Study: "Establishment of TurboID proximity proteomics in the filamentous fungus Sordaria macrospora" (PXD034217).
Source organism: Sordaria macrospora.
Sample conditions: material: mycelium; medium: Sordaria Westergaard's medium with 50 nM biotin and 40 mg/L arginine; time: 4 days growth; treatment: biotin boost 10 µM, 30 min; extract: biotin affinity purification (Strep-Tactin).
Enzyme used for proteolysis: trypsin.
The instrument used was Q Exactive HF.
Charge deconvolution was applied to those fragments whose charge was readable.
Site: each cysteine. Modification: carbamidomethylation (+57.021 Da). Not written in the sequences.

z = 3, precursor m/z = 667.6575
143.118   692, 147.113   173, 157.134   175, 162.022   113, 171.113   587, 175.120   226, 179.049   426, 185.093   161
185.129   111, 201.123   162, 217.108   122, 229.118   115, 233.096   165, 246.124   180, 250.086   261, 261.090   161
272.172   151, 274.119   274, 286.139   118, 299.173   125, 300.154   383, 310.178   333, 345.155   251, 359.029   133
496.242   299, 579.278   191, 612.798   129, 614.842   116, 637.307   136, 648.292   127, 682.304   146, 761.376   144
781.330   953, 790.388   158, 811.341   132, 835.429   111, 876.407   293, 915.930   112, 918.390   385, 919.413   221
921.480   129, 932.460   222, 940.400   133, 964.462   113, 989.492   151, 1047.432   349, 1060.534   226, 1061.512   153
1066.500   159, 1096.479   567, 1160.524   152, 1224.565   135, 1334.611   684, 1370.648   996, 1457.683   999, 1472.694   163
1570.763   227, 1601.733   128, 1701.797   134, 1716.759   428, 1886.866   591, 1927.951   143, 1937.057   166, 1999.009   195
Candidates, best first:
1) AVEMISPLLEHPYEGCR - 0.99
Chemical formula: C87H137N23O27S2
Calculated monoisotopic mass: 1999.9496 Da
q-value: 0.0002
Taxon: Sordaria macrospora
Measured neutral mass: 1999.951 Da
Residues whose order the peaks leave open: A1-V2, P12-C16
Peak assignments:
143.118   692 <a2>, 147.113   173 <none>, 157.134   175 <none>, 162.022   113 <none>, 171.113   587 <b2>, 175.120   226 <y1>, 179.049   426 <none>, 185.093   161 <none>
185.129   111 <none>, 201.123   162 <none>, 217.108   122 <none>, 229.118   115 <none>, 233.096   165 <none>, 246.124   180 <none>, 250.086   261 <none>, 261.090   161 <none>
272.172   151 <none>, 274.119   274 <none>, 286.139   118 <none>, 299.173   125 <none>, 300.154   383 <b3>, 310.178   333 <none>, 345.155   251 <none>, 359.029   133 <none>
496.242   299 <none>, 579.278   191 <none>, 612.798   129 <none>, 614.842   116 <none>, 637.307   136 <y10++>, 648.292   127 <none>, 682.304   146 <none>, 761.376   144 <none>
781.330   953 <y6>, 790.388   158 <none>, 811.341   132 <none>, 835.429   111 <none>, 876.407   293 <none>, 915.930   112 <y15++>, 918.390   385 <y7>, 919.413   221 <none>
921.480   129 <none>, 932.460   222 <none>, 940.400   133 <none>, 964.462   113 <none>, 989.492   151 <none>, 1047.432   349 <y8>, 1060.534   226 <none>, 1061.512   153 <none>
1066.500   159 <none>, 1096.479   567 <none>, 1160.524   152 <y9>, 1224.565   135 <none>, 1334.611   684 <none>, 1370.648   996 <y11>, 1457.683   999 <y12>, 1472.694   163 <none>
1570.763   227 <y13>, 1601.733   128 <none>, 1701.797   134 <y14>, 1716.759   428 <none>, 1886.866   591 <none>, 1927.951   143 <none>, 1937.057   166 <none>, 1999.009   195 <none>